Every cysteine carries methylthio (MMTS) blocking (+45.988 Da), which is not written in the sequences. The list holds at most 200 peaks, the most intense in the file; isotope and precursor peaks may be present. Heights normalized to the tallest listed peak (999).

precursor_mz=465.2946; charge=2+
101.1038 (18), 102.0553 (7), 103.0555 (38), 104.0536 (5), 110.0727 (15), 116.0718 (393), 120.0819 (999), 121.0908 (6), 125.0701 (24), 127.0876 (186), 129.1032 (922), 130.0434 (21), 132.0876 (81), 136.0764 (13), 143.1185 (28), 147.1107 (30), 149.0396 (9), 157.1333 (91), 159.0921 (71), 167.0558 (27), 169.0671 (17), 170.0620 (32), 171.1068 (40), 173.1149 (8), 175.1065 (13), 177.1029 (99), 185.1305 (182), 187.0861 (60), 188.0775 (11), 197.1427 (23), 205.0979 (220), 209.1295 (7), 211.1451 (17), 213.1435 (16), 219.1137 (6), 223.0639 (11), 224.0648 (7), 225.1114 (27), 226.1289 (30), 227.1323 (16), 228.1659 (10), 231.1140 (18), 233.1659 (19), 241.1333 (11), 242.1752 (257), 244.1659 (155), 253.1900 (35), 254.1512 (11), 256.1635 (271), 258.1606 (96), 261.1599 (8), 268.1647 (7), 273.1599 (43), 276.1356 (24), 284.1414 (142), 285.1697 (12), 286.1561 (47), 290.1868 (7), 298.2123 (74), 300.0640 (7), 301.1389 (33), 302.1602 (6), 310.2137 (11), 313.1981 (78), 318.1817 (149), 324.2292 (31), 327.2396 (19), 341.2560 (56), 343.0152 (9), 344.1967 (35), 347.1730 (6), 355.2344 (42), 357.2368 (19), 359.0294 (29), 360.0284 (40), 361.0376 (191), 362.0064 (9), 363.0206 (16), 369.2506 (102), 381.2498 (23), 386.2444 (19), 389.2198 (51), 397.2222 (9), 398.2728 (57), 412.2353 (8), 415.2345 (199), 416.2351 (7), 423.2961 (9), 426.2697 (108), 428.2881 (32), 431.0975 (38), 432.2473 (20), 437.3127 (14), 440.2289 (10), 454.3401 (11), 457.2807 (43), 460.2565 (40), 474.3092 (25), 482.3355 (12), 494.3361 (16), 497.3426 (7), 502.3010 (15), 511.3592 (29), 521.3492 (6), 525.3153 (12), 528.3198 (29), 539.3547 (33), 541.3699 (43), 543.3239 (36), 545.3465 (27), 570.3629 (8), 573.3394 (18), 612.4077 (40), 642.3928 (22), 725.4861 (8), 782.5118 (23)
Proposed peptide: FGLALALKP (prob. 0.99)
Calculated monoisotopic mass: 928.5746 Da
Error: +0.1 ppm
Matched intensity: 40%
Stretches of unproven order: none
Interpreted peaks: [(120.0819, "immonium F"), (116.0718, "y1"), (256.1635, "int(ALA)"), (205.0979, "b2"), (244.1659, "y2"), (318.1817, "b3"), (369.2506, "int(LALA)"), (177.1029, "a2"), (298.2123, "int(LAL)"), (187.0861, "b2-H2O"), (389.2198, "b4"), (541.3699, "y5"), (355.2344, "int(GLAL)"), (612.4077, "y6"), (428.2881, "y4"), (545.3465, "a6"), (474.3092, "a5"), (782.5118, "y8"), (573.3394, "b6"), (502.3010, "b5"), (725.4861, "y7"), (290.1868, "a3")]

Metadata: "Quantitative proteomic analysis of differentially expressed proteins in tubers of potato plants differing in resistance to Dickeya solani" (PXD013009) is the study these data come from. The biological source of the sample is Solanum tuberosum. Sample details: material: tuber tissue. Digested with trypsin. The instrument used was Q Exactive.